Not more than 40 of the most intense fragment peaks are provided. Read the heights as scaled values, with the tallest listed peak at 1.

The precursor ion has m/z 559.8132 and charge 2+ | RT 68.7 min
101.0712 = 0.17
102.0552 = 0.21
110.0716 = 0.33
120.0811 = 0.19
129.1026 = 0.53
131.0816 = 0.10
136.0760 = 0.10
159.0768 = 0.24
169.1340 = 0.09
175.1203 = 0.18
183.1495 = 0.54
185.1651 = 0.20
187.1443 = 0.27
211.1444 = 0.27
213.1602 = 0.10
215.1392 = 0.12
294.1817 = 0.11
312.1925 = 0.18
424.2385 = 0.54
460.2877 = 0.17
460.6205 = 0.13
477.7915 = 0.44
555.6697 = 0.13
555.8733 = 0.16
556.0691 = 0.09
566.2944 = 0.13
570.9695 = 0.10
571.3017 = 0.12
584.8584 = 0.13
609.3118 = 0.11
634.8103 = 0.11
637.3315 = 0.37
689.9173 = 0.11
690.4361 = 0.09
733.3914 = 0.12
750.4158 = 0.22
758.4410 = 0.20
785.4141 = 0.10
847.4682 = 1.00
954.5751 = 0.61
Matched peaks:
175.1203	y1
566.2944	y4
637.3315	y5
750.4158	y6
847.4682	y7
424.2385	y7(2+)
159.0768	b2
733.3914	y6-NH3
131.0816	a2
102.0552	imm. E
136.0760	imm. Y
Possible identities:
- SALPLAVEYR (prob. 0.99)
Mods: none | Molecular formula: C51H83N13O15 | Mass error: -1.2 ppm | Matched intensity: 35% | Backbone bonds with an ion: 6 of 9 | Residues the ladder does not order: S1-A2, V7-Y9

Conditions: Sample details: material: tempeh; extract: SDS lysate, S-Trap tryptic peptides. Protease: trypsin. These are HCD spectra acquired on Orbitrap Exploris 480.